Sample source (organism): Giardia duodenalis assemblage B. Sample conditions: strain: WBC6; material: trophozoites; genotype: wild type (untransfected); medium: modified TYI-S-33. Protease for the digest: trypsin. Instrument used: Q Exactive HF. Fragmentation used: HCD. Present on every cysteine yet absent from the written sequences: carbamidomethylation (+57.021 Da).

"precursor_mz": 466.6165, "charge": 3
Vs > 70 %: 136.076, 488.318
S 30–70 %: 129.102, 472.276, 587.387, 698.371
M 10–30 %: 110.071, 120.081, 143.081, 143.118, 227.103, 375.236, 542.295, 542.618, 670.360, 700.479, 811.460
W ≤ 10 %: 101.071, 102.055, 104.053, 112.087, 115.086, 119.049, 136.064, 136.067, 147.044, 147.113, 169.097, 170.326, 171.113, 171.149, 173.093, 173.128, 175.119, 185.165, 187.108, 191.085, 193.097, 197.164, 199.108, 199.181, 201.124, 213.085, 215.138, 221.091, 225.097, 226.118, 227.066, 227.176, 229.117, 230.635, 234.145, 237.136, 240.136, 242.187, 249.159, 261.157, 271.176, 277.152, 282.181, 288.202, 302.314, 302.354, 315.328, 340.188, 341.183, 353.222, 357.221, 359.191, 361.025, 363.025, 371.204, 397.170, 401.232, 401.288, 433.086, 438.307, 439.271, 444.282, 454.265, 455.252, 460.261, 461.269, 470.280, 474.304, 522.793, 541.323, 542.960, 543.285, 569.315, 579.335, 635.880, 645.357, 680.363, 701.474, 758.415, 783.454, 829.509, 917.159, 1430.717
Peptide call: KTEIPELVSLRL
How sure: confident, 99%
PTMs: none
Chemical formula: C63H112N16O19
Cleavages seen: 8 of 11
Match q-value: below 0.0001
Measured neutral mass: 1396.828 Da
Stretches of unproven order: K1-E3, R11-L12
Labelled peaks:
488.318  y4
587.387  y5
698.371  b6
472.276  b4
811.460  b7
700.479  y6
340.188  int(EIP)
401.288  y3
102.055  E immonium
288.202  y2
271.176  y2-NH3
680.363  b6-H2O
444.282  a4
454.265  b4-H2O
359.191  b3
357.221  int(SLR)
341.183  b3-H2O
829.509  y7
112.087  R-NH3 immonium
455.252  b4-NH3